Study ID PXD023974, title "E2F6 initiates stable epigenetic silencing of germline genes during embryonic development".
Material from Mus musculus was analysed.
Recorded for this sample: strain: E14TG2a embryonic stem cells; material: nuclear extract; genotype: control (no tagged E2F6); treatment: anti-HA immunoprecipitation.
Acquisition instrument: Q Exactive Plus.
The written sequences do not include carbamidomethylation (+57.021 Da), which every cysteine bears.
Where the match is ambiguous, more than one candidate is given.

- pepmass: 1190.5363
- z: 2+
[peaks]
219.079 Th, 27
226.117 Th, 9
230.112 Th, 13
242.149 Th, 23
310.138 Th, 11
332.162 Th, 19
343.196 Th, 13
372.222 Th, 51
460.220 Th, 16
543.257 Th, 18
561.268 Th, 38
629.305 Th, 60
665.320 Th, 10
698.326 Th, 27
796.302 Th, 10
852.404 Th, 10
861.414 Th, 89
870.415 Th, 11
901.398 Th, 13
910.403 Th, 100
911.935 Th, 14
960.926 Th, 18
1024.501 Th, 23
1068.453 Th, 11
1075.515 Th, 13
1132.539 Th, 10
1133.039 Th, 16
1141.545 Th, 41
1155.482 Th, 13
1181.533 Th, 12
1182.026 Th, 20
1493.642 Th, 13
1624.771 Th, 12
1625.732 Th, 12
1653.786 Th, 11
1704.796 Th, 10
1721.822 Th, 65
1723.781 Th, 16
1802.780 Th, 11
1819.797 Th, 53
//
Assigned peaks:
219.079: b2
226.117: internal-PQ
230.112: internal-QT
242.149: internal-LQ
310.138: internal-PPD
332.162: b3
343.196: internal-LQT
372.222: y3
460.220: b4
543.257: b5-H2O
561.268: b5
629.305: y5
665.320: internal-PPDQNL
698.326: y6-H3PO4
796.302: y6
861.414: y16-H3PO4++
901.398: y16-H2O++
910.403: y16++
911.935: y17-H3PO4++
960.926: y17++
1068.453: y9
1141.545: precursor-H3PO4++
1155.482: y10
1181.533: precursor-H2O++
1182.026: precursor-NH3++
1493.642: y13-NH3
1624.771: y15-H3PO4
1653.786: b16-H3PO4
1721.822: y16-H3PO4
1802.780: y16-NH3
1819.797: y16
Proposed peptide: SMLQTPPDQNLSGSKS(ph)PCPQK 0.98
Modifications: phosphorylation on S16 | Calculated mass: 2379.0600 Da | Precursor error: -0.8 ppm | Intensity explained: 87% | Bond coverage: 9 of 20 | Order not fixed by the main ion series: S1-M2, P6-L11, G13-K15, P17-C18, P19-K21